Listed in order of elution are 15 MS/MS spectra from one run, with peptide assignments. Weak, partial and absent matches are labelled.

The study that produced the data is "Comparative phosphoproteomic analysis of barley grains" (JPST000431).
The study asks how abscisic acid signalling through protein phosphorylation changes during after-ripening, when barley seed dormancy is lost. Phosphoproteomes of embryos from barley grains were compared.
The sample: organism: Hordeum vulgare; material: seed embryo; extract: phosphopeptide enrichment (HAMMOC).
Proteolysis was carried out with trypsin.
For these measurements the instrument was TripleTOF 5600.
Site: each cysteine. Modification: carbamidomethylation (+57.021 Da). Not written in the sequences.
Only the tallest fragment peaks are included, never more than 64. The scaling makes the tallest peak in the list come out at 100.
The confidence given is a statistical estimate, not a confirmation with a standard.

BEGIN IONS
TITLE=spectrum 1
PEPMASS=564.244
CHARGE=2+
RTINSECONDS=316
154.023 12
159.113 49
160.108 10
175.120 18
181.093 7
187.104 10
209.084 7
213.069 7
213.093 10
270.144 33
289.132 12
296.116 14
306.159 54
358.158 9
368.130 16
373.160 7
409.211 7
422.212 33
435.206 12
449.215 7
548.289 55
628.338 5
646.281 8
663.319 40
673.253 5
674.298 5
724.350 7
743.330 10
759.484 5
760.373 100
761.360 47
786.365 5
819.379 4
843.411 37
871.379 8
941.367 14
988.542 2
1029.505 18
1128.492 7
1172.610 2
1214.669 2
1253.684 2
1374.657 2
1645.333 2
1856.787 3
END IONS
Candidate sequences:
- SVT(ph)PDLEMR: 0.98
Peak labels:
159.113 a2
175.120 y1
270.144 b3-H3PO4
289.132 y2-NH3
306.159 y2
368.130 b3
422.212 y7-H3PO4++
435.206 y3
548.289 y4
646.281 y5-NH3
663.319 y5
724.350 b7-H3PO4
743.330 y6-NH3
760.373 y6
843.411 y7-H3PO4
941.367 y7

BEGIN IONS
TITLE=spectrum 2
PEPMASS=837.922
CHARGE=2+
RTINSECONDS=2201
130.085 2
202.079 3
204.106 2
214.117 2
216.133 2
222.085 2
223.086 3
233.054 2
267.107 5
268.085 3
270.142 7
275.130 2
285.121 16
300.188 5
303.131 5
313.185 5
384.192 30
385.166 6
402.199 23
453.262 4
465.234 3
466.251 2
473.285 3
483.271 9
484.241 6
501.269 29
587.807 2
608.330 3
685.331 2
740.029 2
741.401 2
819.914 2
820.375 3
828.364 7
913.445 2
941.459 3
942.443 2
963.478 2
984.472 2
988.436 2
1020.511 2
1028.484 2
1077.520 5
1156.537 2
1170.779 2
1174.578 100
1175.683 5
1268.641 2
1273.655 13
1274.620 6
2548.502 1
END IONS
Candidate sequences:
- NSTVVPGGGAIDMEISK: 0.90
Peak labels:
130.085 y1-NH3
202.079 b2
216.133 y2-H2O
275.130 a3
285.121 b3-H2O
303.131 b3
384.192 b4-H2O
385.166 b4-NH3
402.199 b4
484.241 b5-NH3
501.269 b5
963.478 y9
1020.511 y10
1077.520 y11
1174.578 y12
1273.655 y13

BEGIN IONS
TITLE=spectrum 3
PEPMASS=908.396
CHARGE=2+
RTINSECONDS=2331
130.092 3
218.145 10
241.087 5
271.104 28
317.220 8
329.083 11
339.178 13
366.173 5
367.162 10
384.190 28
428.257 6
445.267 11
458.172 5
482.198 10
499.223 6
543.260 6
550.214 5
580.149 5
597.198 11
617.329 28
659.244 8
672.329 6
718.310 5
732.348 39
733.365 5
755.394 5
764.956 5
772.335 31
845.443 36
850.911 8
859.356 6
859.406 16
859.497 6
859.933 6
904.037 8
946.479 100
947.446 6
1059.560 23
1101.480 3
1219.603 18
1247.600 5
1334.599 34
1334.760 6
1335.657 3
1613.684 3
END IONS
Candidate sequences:
- SNS(ph)LDCITLDGDQVAK: 0.60
- S(ph)NSLDCITLDGDQVAK: 0.40
Peak labels (best match):
271.104 b3-H3PO4
317.220 y3
384.190 b4-H3PO4
428.257 y4-NH3
499.223 b5-H3PO4
597.198 b5
617.329 y6
659.244 b6-H3PO4
732.348 y7
772.335 b7-H3PO4
845.443 y8
859.406 precursor-H3PO4++
946.479 y9
1059.560 y10
1101.480 b10-H3PO4
1219.603 y11
1334.599 y12

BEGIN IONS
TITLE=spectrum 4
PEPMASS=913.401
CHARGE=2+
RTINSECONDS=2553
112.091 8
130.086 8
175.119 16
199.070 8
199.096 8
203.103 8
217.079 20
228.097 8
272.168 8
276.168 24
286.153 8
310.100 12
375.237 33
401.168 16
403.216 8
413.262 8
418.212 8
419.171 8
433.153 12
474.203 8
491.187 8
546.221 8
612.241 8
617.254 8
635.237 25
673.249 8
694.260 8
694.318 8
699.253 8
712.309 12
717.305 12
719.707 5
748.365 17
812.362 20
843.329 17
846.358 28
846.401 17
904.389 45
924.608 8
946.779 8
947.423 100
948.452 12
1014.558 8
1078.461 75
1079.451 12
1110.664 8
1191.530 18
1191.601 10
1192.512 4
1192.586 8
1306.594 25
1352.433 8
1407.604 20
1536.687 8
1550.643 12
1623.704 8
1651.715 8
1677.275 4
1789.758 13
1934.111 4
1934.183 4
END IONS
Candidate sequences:
- TTSETDLMTEY(ph)VVTR: 0.99
Peak labels:
175.119 y1
203.103 b2
276.168 y2
375.237 y3
401.168 b4-H2O
419.171 b4
812.362 y13++
904.389 precursor-H2O++
947.423 y7
1078.461 y8
1191.530 y9
1306.594 y10
1407.604 y11
1536.687 y12
1550.643 b13
1623.704 y13

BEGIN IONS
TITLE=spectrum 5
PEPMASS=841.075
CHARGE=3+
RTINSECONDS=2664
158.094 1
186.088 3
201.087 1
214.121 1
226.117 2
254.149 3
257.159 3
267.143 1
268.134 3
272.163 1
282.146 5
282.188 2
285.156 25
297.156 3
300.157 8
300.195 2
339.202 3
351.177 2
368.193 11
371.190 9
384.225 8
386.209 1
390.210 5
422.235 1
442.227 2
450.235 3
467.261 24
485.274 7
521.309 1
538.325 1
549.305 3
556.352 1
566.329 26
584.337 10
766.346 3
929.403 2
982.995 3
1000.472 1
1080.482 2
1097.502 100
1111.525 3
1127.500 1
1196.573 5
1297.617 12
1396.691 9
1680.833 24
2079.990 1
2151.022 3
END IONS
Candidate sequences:
- (ac)-ASVAADPQAALAGAGTPPHSGS(ph)PVAAK: 0.40
- (ac)-ASVAADPQAALAGAGT(ph)PPHSGSPVAAK: 0.10
- (ac)-ASVAADPQAALAGAGTPPHS(ph)GSPVAAK: 0.10
Peak labels (best match):
201.087 b2
272.163 a3
282.146 b3-H2O
300.157 b3
371.190 b4
442.227 b5
982.995 y21++
1111.525 y24++
2079.990 y22
2151.022 y23

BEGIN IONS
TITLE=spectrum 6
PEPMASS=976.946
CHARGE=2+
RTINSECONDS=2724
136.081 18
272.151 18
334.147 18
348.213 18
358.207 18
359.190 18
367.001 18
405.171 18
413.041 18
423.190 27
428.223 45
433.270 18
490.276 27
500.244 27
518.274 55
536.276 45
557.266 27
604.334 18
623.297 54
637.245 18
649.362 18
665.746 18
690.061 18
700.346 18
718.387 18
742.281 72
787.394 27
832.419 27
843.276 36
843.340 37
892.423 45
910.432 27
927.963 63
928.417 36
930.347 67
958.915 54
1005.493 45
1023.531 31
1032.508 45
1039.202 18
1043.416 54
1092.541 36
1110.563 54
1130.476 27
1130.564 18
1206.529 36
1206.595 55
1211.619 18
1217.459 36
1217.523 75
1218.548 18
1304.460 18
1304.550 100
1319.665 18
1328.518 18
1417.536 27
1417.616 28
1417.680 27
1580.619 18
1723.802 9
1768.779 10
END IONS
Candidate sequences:
- AISTYLSSSLSTSESPS(ph)R: 0.60
- AISTYLSSSLSTSES(ph)PSR: 0.40
Peak labels (best match):
428.223 y4-H3PO4
518.274 b5-H2O
536.276 b5
557.266 y5-H3PO4
637.245 y5-H2O
649.362 b6
718.387 b7-H2O
742.281 y6
843.340 y7
892.423 y17-H3PO4++
927.963 precursor-H3PO4++
930.347 y8
1023.531 b10
1032.508 y10-H3PO4
1092.541 b11-H2O
1110.563 b11
1130.476 y10
1211.619 b12
1217.523 y11
1304.550 y12
1319.665 y13-H3PO4
1417.616 y13
1768.779 y16

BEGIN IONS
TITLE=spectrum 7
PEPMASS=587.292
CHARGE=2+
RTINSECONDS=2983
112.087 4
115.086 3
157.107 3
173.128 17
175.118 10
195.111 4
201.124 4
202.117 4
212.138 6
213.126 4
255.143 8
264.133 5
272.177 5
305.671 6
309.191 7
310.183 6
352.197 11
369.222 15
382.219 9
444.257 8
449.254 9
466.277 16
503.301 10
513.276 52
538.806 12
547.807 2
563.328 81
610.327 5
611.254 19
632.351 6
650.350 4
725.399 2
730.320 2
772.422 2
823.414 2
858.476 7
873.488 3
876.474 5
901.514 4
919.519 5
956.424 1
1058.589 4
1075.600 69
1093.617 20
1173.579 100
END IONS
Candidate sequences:
- SISRS(ph)PPPPR: 0.99
Peak labels:
112.087 imm. R-NH3
157.107 y1-H2O
173.128 a2
175.118 y1
195.111 internal-PP
201.124 b2
255.143 y2-NH3
305.671 b6-H3PO4++
352.197 y3-NH3
369.222 y3
444.257 b4
449.254 y4-NH3
466.277 y4
513.276 b5-H3PO4
563.328 y5
610.327 b6-H3PO4
611.254 b5
632.351 y6-H3PO4
730.320 y6
956.424 y8-NH3
1173.579 precursor

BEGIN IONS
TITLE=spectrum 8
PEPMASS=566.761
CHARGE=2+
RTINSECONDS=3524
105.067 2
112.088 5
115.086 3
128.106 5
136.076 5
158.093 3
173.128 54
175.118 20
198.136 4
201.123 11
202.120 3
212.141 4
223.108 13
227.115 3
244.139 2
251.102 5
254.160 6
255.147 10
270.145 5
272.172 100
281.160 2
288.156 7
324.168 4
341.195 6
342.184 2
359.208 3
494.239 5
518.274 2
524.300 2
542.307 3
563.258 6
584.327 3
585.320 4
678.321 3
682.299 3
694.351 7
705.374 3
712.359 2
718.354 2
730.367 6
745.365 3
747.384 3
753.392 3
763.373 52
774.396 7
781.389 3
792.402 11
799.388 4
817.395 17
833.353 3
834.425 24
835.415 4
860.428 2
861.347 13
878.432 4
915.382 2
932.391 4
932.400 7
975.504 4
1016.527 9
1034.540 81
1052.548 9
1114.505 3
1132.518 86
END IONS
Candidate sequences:
- SISYSRS(ph)PR: 0.98
Peak labels:
112.088 imm. R-NH3
136.076 imm. Y
158.093 y1-NH3
173.128 a2
175.118 y1
201.123 b2
223.108 internal-SY-CO
244.139 internal-SR
251.102 internal-SY
254.160 y2-H2O
255.147 y2-NH3
270.145 b3-H2O
272.172 y2
288.156 b3
341.195 y3-H3PO4
584.327 y5-H3PO4
682.299 y5
694.351 b6
747.384 y6-H3PO4
763.373 b7-H3PO4
833.353 a7
834.425 y7-H3PO4
860.428 b8-H3PO4
861.347 b7
915.382 y7-NH3
932.400 y7
1132.518 precursor

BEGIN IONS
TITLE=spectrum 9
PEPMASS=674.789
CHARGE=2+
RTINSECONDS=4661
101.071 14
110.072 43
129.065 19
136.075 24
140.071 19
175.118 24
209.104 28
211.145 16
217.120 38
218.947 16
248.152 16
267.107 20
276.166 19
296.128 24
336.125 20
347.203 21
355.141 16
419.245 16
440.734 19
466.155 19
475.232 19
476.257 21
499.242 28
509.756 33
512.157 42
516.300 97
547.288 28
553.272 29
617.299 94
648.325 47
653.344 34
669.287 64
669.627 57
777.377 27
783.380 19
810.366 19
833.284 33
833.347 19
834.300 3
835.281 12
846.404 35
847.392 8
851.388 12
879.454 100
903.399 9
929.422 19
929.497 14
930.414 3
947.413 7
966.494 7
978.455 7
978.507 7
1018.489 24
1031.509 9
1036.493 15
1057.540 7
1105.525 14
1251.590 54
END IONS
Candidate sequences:
- GAS(ph)SSPEHPLMR: 0.55
- GASS(ph)SPEHPLMR: 0.30
- GASSS(ph)PEHPLMR: 0.10
Peak labels (best match):
101.071 a2
110.072 imm. H
129.065 b2
175.118 y1
419.245 y3
475.232 y8-NH3++
516.300 y4
653.344 y5
833.284 b8
879.454 y7
966.494 y8
1036.493 y9-NH3

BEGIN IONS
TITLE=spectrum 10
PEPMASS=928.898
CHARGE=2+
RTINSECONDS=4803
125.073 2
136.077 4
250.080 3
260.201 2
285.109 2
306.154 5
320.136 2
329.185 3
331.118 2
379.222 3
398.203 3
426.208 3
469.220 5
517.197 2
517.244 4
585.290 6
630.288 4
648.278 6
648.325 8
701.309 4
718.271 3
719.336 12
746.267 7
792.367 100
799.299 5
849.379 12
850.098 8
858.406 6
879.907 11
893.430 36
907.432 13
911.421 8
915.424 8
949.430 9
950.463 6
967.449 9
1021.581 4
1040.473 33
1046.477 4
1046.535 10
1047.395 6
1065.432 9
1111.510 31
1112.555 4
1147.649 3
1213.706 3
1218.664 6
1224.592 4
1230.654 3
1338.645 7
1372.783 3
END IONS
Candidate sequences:
- S(ph)YSTNLAFTPPEYMR: 0.60
- SYS(ph)TNLAFTPPEYMR: 0.20
- SYST(ph)NLAFTPPEYMR: 0.10
Peak labels (best match):
136.077 imm. Y
306.154 y2
469.220 y3
718.271 a6
719.336 b7-H3PO4
746.267 b6
792.367 y6
799.299 b7-H2O
879.907 precursor-H3PO4++
893.430 y7
967.449 b9-H3PO4
1040.473 y8
1047.395 b9-H2O
1065.432 b9
1111.510 y9
1224.592 y10
1338.645 y11

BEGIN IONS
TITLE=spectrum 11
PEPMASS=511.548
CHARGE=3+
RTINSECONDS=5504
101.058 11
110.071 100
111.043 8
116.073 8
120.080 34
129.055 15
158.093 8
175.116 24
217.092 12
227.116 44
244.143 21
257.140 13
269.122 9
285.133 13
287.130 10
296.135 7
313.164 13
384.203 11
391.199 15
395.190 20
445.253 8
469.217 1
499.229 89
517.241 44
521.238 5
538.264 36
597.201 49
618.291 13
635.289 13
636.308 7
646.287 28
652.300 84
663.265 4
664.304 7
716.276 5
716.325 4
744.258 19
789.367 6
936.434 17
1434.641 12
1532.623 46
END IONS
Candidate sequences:
- SRS(ph)ADFHNFSER: 0.98
Peak labels:
110.071 imm. H
120.080 imm. F
158.093 y1-NH3
175.116 y1
227.116 b2-NH3
244.143 b2
257.140 internal-FH-CO
285.133 internal-FH
287.130 y2-NH3
313.164 b3-H3PO4
384.203 b4-H3PO4
391.199 y3
395.190 y6++
499.229 b5-H3PO4
521.238 y4-NH3
538.264 y4
597.201 b5
635.289 y5-NH3
646.287 b6-H3PO4
652.300 y5
716.276 a6
744.258 b6
789.367 y6
936.434 y7
1532.623 precursor

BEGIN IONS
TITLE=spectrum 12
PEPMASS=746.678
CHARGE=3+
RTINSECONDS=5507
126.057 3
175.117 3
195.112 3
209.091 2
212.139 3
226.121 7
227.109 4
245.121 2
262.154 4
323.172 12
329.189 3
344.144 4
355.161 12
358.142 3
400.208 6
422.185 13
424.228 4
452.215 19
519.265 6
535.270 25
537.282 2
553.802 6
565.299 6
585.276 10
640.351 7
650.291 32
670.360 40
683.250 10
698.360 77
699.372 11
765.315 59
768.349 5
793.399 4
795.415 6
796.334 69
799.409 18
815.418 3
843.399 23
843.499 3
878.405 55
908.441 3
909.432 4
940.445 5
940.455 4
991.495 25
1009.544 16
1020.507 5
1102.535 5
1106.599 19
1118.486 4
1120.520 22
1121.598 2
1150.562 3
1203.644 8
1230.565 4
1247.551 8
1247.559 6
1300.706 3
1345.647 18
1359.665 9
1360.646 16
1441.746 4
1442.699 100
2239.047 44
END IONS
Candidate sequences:
- S(ph)SSRGQLPPQELLDDLCSR: 0.40
- SSS(ph)RGQLPPQELLDDLCSR: 0.30
- SS(ph)SRGQLPPQELLDDLCSR: 0.30
Peak labels (best match):
175.117 y1
195.112 internal-PP
226.121 internal-PQ
245.121 y2-NH3
262.154 y2
323.172 internal-PPQ
344.144 internal-LDD
355.161 internal-PQE
422.185 y3
452.215 internal-PPQE
535.270 y4
565.299 internal-PPQEL
585.276 b6-H3PO4
650.291 y5
683.250 b6
698.360 b7-H3PO4
765.315 y6
795.415 b8-H3PO4
796.334 b7
878.405 y7
940.455 y16-NH3++
991.495 y8
1020.507 b10-H3PO4
1102.535 y9-H2O
1118.486 b10
1120.520 y9
1230.565 y10-H2O
1247.551 b11
1345.647 y11
1360.646 b12
1442.699 y12

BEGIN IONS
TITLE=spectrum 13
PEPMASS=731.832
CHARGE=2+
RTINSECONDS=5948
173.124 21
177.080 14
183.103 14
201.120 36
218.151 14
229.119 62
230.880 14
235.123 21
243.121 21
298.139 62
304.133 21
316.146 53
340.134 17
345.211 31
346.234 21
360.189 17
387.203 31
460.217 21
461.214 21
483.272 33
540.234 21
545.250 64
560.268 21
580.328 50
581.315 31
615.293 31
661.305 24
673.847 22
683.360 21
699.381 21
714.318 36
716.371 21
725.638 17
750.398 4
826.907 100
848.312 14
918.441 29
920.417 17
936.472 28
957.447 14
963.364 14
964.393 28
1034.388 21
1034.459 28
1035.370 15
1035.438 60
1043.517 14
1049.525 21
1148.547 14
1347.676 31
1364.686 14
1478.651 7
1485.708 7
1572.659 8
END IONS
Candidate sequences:
- DLSLADTS(ph)PHQAK: 0.80
- DLSLADT(ph)SPHQAK: 0.15
Peak labels (best match):
201.120 a2
218.151 y2
229.119 b2
298.139 b3-H2O
316.146 b3
483.272 y4
580.328 y5
615.293 b6
750.398 y7-H3PO4
1049.525 y10-H3PO4

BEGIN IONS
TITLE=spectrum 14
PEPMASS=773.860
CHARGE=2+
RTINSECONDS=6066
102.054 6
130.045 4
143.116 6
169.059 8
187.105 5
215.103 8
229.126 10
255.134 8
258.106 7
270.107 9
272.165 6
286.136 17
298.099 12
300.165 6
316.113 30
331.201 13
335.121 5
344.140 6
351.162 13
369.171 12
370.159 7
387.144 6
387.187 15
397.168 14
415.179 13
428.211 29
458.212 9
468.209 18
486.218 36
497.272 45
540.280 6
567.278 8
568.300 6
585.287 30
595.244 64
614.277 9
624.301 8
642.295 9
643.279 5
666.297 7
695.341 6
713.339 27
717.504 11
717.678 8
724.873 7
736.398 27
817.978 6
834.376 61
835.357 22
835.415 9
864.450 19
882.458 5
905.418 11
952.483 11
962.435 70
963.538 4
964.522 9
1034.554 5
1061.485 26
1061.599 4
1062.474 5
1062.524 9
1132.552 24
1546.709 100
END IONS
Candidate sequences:
- EGEVAVGAPAAPS(ph)PSK: 0.90
- EGEVAVGAPAAPSPS(ph)K: 0.10
Peak labels (best match):
102.054 a1
169.059 b2-H2O
298.099 b3-H2O
316.113 b3
331.201 y3
387.187 a4
397.168 b4-H2O
415.179 b4
468.209 b5-H2O
486.218 b5
497.272 y5-H3PO4
567.278 b6-H2O
568.300 y6-H3PO4
585.287 b6
595.244 y5
624.301 b7-H2O
666.297 y6
695.341 b8-H2O
713.339 b8
724.873 precursor-H3PO4++
736.398 y8-H3PO4
834.376 y8
864.450 y10-H3PO4
905.418 y9
952.483 b11
962.435 y10
963.538 y11-H3PO4
1034.554 y12-H3PO4
1061.485 y11
1132.552 y12
1546.709 precursor

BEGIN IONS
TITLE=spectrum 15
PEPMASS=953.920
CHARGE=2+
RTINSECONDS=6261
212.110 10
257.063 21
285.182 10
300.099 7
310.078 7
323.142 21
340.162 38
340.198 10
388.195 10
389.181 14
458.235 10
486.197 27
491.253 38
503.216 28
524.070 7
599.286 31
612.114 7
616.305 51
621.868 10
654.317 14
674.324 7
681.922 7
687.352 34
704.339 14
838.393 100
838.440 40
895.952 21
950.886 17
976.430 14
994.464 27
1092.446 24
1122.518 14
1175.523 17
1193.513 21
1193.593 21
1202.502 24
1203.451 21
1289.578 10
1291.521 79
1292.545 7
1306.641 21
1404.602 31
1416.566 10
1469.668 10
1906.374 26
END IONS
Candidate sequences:
- NPQYIAQSS(ph)PSYSQTR: 0.90
- NPQYIAQS(ph)SPSYSQTR: 0.10
Peak labels (best match):
340.162 b3
389.181 internal-PQY
486.197 b4-NH3
491.253 y4
503.216 b4
599.286 b5-NH3
616.305 b5
654.317 y5
687.352 b6
838.393 y7
994.464 y9-H3PO4
1092.446 y9
1122.518 y10-H3PO4
1203.451 y10-NH3
1291.521 y11
1306.641 y12-H3PO4
1404.602 y12
1416.566 b12
1469.668 y13-H3PO4